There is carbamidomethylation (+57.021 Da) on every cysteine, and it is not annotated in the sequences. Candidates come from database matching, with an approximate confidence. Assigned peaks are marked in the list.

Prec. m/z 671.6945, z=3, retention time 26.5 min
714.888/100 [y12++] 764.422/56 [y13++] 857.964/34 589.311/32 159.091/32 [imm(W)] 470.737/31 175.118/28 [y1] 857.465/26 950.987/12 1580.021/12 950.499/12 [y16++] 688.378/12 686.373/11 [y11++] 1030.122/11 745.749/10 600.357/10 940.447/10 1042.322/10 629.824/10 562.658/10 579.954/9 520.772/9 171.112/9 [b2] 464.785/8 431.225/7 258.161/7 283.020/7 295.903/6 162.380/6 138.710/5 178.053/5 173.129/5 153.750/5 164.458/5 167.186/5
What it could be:
1. LGEWVGLCKIDREGKPR (90%)
Modified residues: only the fixed ones | Calculated mass: 2012.0626 Da | Error: -0.4 ppm | Intensity explained: 44% | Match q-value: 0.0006 | Order taken from the database: E3-W4, L7-P16

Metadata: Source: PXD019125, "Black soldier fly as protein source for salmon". This one is from Salmo salar. Sample details: material: skin mucus; time: 7 weeks of feeding. Protease used: trypsin. The mass spectrometer used was Q Exactive, with HCD as the fragmentation method.